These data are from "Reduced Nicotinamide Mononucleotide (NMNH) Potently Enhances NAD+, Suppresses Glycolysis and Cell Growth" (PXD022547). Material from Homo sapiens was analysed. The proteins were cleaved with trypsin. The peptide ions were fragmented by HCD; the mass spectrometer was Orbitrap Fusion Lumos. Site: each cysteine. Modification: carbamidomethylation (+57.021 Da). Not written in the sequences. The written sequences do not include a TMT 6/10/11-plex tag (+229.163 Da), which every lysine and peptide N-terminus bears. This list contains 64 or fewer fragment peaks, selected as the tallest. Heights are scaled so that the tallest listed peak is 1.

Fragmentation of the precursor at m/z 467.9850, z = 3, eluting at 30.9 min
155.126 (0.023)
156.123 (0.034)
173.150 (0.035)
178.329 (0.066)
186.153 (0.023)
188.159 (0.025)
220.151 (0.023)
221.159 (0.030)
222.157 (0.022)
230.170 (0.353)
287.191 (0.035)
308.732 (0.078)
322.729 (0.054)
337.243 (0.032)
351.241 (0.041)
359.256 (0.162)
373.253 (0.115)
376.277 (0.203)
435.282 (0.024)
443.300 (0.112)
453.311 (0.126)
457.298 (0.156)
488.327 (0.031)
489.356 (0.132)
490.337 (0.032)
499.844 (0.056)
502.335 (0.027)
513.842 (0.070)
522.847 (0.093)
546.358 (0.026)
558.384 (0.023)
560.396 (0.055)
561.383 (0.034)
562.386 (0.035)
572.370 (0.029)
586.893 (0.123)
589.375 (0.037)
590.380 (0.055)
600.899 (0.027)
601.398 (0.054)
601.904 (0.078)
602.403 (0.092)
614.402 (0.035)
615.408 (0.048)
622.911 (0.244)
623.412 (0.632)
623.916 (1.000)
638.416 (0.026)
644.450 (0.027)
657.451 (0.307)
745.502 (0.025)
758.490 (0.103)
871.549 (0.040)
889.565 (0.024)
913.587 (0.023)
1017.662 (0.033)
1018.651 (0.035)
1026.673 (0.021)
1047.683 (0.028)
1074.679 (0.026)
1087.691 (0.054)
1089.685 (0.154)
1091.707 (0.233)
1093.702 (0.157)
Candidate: GKTPALK
Chance of being right: 99%
Modifications: only the fixed ones
Molecular formula: C56[13C]12H119N12[15N]3O15
Monoisotopic mass: 1400.9324 Da
Backbone bonds with an ion: 6 of 6
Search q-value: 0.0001
Protein's organism: Homo sapiens
Identified fragments:
* 376.277 = y1
* 489.356 = y2
* 560.396 = y3
* 657.451 = y4
* 758.490 = y5
* 558.384 = y6++
* 287.191 = b1
* 644.450 = b2
* 322.729 = b2++
* 745.502 = b3
* 373.253 = b3++
* 913.587 = b5
* 457.298 = b5++
* 1026.673 = b6
* 513.842 = b6++
* 230.170 = whole tag